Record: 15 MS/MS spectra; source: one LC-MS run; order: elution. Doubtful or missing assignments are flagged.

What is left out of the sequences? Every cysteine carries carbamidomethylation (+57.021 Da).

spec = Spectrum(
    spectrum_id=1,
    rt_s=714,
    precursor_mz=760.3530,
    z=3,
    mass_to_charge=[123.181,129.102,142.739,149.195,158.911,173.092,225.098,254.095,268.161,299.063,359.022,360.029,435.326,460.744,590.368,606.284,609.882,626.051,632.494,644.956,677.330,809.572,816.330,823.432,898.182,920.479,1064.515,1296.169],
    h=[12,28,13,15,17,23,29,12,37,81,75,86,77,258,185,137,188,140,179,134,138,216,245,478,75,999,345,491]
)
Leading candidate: AEGEDKDAAGASDAAPPAAGPDAPK, possible
Explained peaks: 823.432 = y9 | 920.479 = y10 | 460.744 = y10 2+ | 816.330 = b8 | 129.102 = y1-H2O | 173.092 = a2

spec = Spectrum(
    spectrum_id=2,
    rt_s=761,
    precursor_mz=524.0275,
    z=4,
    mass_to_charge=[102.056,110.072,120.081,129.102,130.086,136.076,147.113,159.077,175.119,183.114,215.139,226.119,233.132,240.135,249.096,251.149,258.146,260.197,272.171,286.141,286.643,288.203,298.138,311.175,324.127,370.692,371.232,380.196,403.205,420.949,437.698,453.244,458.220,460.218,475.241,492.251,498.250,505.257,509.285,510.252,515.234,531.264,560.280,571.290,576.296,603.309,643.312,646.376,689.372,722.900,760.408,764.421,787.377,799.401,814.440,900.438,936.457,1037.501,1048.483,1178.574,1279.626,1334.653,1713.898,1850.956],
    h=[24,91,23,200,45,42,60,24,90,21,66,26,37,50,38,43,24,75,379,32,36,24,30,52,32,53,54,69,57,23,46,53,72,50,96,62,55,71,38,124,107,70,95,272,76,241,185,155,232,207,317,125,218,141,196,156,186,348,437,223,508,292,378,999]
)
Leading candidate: LEHGEVIRDETPAEKELK, probable
Explained peaks: 147.113 = y1 | 260.197 = y2 | 646.376 = y5 | 764.421 = y13 2+ | 1713.898 = y15 | 1850.956 = y16 | 380.196 = b3 | 1178.574 = b10 | 1279.626 = b11 | 129.102 = y1-H2O | 130.086 = y1-NH3 | 371.232 = y3-H2O | 571.290 = y10-H2O 2+ | 215.139 = a2 | 286.141 = GEV internal | 298.138 = PAE internal | 458.220 = AEKE internal | 102.056 = immonium E | 110.072 = immonium H

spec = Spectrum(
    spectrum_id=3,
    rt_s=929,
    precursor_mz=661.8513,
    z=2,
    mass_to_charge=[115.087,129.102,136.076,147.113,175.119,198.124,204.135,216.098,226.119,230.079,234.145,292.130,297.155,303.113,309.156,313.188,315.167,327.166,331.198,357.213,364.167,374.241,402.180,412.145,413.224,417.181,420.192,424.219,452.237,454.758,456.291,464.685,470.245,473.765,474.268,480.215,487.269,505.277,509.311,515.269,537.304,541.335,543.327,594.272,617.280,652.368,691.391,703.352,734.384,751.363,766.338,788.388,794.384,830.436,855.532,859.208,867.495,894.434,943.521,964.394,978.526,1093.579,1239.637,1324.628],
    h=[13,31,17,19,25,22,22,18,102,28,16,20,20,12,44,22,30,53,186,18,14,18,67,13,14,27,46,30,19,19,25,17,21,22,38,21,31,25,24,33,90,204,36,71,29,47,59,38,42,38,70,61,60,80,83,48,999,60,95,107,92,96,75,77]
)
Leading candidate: (+42.01)-STPQPTQPLPSK, probable
Explained peaks: 147.113 = y1 | 234.145 = y2 | 331.198 = y3 | 541.335 = y5 | 867.495 = y8 | 129.102 = y1-H2O | 313.188 = y3-H2O | 652.368 = y6-NH3 | 978.526 = y9-NH3 | 198.124 = PQ-CO internal | 226.119 = PQ internal | 309.156 = TPQ-H2O internal | 327.166 = TPQ internal | 424.219 = TPQP internal | 537.304 = PTQPL internal

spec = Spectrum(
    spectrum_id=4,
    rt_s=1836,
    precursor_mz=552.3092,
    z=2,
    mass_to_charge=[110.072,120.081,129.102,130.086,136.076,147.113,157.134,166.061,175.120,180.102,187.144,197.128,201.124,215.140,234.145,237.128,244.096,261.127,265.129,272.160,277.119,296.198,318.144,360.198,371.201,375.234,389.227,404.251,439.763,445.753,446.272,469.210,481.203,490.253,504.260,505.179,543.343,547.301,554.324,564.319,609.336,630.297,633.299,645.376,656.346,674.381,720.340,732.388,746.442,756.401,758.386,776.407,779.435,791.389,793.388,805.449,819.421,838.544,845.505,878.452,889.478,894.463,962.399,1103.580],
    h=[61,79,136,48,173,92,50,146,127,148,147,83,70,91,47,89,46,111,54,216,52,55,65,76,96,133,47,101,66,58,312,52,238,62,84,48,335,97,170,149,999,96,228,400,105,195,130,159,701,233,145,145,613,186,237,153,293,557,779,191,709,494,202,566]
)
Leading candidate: TLLEYLHSK, probable
Explained peaks: 147.113 = y1 | 234.145 = y2 | 371.201 = y3 | 889.478 = y7 | 215.140 = b2 | 129.102 = y1-H2O | 130.086 = y1-NH3 | 758.386 = y6-H2O | 197.128 = b2-H2O | 187.144 = a2 | 110.072 = immonium H | 136.076 = immonium Y

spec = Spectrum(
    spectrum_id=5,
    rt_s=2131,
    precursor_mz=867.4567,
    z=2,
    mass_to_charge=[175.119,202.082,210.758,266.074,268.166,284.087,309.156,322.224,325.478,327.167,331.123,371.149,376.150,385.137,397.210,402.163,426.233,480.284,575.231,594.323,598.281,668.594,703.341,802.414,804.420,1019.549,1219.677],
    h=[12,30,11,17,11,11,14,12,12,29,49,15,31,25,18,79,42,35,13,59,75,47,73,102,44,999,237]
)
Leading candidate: NSEALTVPTQVNYVAK, probable
Explained peaks: 480.284 = y4 | 594.323 = y5 | 1019.549 = y9 | 1219.677 = y11 | 202.082 = b2 | 331.123 = b3 | 402.163 = b4 | 804.420 = y7-NH3 | 385.137 = b4-NH3 | 598.281 = b6-H2O | 309.156 = PTQ-H2O internal | 327.167 = PTQ internal | 426.233 = VPTQ internal | 703.341 = PTQVNY internal

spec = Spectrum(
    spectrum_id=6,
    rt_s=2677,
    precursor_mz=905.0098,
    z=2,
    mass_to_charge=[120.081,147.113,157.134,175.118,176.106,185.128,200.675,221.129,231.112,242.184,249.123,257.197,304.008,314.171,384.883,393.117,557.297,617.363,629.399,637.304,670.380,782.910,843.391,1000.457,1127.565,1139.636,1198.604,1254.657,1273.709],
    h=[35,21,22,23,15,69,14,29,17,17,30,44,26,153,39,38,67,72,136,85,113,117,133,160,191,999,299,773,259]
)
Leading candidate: AIELKDPVENAGAQLIK, probable
Explained peaks: 147.113 = y1 | 629.399 = y6 | 1139.636 = y11 | 1254.657 = y12 | 185.128 = b2 | 314.171 = b3 | 670.380 = b6 | 242.184 = y2-H2O | 157.134 = a2

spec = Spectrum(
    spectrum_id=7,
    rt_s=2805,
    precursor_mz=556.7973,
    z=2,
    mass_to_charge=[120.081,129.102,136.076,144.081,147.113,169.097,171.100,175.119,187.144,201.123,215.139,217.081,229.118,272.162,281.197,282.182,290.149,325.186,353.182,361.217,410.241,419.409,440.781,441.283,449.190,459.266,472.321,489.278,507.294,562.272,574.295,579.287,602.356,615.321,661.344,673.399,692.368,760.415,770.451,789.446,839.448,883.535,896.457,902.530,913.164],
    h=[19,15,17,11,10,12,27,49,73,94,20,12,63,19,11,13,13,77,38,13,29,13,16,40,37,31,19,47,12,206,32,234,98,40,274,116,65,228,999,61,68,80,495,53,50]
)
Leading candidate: (-17.03)-QAGLVVLCNR, confident
Explained peaks: 175.119 = y1 | 449.190 = y3 | 562.272 = y4 | 661.344 = y5 | 760.415 = y6 | 353.182 = b4 | 325.186 = a4
Likely also present: TLGFLPGYSR (2+, m/z 555.80): 215.139 = b2 | 272.162 = b3 | 579.287 = y5 | 692.368 = y6 | 896.457 = y8

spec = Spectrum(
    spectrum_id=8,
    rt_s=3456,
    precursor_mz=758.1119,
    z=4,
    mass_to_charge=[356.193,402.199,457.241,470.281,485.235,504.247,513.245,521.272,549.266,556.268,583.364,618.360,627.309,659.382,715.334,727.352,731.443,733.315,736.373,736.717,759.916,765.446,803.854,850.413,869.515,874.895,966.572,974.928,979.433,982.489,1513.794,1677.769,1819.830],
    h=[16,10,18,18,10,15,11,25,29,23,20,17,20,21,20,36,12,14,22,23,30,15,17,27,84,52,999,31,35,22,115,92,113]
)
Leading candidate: AAAAAAEAVNAAVEAAADEQQQQEETTDKK, probable
Explained peaks: 850.413 = y7 | 803.854 = y13 2+ | 1677.769 = y14 | 874.895 = y15 2+ | 1819.830 = y16 | 974.928 = y17 2+ | 356.193 = b5 | 556.268 = b7 | 627.309 = b8 | 982.489 = b12
Likely also present: FSSNLPPISLGGAVR (2+, m/z 757.92): 549.266 = b5 | 659.382 = y7 | 869.515 = y9 | 966.572 = y10

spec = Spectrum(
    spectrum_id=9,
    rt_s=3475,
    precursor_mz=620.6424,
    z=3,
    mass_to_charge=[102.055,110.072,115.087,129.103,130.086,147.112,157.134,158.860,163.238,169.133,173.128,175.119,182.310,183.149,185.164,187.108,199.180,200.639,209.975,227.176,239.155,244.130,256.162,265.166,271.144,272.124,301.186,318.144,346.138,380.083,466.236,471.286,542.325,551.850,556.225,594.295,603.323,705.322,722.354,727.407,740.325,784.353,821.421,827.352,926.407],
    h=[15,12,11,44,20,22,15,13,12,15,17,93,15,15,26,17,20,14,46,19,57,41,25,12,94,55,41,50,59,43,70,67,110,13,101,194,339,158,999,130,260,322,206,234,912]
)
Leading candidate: ADMHTALGELVQQYQR, confident
Explained peaks: 175.119 = y1 | 466.236 = y3 | 594.295 = y4 | 722.354 = y5 | 821.421 = y6 | 556.225 = b5 | 740.325 = b7 | 926.407 = b9 | 705.322 = y5-NH3 | 102.055 = immonium E | 110.072 = immonium H

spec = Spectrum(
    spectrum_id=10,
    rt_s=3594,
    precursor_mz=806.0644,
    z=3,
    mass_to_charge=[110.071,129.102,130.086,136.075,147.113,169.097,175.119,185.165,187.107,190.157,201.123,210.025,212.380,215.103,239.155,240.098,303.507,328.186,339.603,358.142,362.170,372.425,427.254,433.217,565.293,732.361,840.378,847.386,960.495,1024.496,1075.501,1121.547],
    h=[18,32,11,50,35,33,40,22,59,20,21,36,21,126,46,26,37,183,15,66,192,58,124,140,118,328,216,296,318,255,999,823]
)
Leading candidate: DVLVVTPTSDGASVDLDEAVSNGR, probable
Explained peaks: 175.119 = y1 | 433.217 = y4 | 732.361 = y7 | 847.386 = y8 | 1075.501 = y10 | 215.103 = b2 | 328.186 = b3 | 427.254 = b4 | 187.107 = a2 | 201.123 = VT internal

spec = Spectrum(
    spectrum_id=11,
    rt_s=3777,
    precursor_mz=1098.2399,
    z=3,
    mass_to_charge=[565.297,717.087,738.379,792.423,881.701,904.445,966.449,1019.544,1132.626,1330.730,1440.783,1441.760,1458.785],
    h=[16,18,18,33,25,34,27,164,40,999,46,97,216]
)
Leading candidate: GTSSTGALYQPVSGATAATIQPTIGAVQVTTSTR, possible
Explained peaks: 565.297 = y5 | 792.423 = y7 | 1019.544 = y10 | 1132.626 = y11 | 1330.730 = y13 | 1458.785 = y14 | 966.449 = b10 | 1440.783 = y14-H2O | 1441.760 = y14-NH3

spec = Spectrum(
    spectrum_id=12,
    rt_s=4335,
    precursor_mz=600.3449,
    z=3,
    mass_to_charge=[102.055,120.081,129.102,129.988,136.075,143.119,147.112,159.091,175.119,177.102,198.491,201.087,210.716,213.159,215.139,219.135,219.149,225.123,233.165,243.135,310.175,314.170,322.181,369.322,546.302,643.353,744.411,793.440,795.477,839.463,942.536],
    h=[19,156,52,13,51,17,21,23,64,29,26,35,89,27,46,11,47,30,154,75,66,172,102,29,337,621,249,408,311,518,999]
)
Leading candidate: SRPVILEFLTPGGGTVR, probable
Explained peaks: 175.119 = y1 | 546.302 = y6 | 643.353 = y7 | 322.181 = y7 2+ | 744.411 = y8 | 795.477 = b7 | 942.536 = b8 | 839.463 = y9-H2O | 213.159 = VI internal | 215.139 = LT internal | 225.123 = LE-H2O internal | 243.135 = LE internal | 102.055 = immonium E | 120.081 = immonium F

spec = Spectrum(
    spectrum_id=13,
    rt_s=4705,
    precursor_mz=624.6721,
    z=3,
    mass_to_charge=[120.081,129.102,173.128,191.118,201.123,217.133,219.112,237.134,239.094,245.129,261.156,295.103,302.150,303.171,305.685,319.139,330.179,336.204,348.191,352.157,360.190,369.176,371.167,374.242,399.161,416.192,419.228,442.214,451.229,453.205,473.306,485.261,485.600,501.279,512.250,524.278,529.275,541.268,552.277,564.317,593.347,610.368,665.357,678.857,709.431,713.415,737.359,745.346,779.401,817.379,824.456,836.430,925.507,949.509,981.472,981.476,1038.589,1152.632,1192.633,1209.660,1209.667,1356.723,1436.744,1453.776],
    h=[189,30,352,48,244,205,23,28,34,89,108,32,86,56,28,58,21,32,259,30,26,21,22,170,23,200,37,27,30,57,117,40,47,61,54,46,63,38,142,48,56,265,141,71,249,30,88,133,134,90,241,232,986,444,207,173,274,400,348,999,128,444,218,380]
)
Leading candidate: SLFAPFGNITDVHVLNK, confident
Explained peaks: 261.156 = y2 | 374.242 = y3 | 473.306 = y4 | 610.368 = y5 | 305.685 = y5 2+ | 709.431 = y6 | 824.456 = y7 | 925.507 = y8 | 1038.589 = y9 | 1152.632 = y10 | 1209.660 = y11 | 1356.723 = y12 | 678.857 = y12 2+ | 1453.776 = y13 | 836.430 = y15 2+ | 201.123 = b2 | 348.191 = b3 | 419.228 = b4 | 129.102 = y1-H2O | 593.347 = y5-NH3 | 1192.633 = y11-NH3 | 1436.744 = y13-NH3 | 330.179 = b3-H2O | 817.379 = b8-NH3 | 173.128 = a2 | 191.118 = FA-CO internal | 217.133 = PF-CO internal | 219.112 = FA internal | 237.134 = VH internal | 245.129 = PF internal | 302.150 = PFG internal | 319.139 = FGN internal | 336.204 = VHV internal | 416.192 = PFGN internal | 451.229 = DVHV internal | 453.205 = TDVH internal | 529.275 = PFGNI internal | 120.081 = immonium F

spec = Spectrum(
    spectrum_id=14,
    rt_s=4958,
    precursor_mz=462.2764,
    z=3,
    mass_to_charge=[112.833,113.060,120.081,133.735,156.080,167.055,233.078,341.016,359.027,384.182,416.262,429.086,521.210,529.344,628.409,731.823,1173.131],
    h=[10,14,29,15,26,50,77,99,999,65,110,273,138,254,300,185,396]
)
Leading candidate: TASDVLAVVLLQR, probable
Explained peaks: 416.262 = y3 | 529.344 = y4 | 628.409 = y5

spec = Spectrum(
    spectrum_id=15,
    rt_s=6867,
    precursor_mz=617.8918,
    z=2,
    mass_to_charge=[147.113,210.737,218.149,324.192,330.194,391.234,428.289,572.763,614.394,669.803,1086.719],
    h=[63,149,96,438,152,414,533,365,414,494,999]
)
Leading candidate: (-17.03)-QLVALLSVPLAK, probable
Explained peaks: 147.113 = y1 | 218.149 = y2 | 428.289 = y4 | 614.394 = y6 | 324.192 = b3

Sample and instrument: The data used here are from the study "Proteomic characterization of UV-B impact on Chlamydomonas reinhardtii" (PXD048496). Sample origin: Chlamydomonas reinhardtii. Digestion was done with trypsin. Instrument: Q Exactive HF.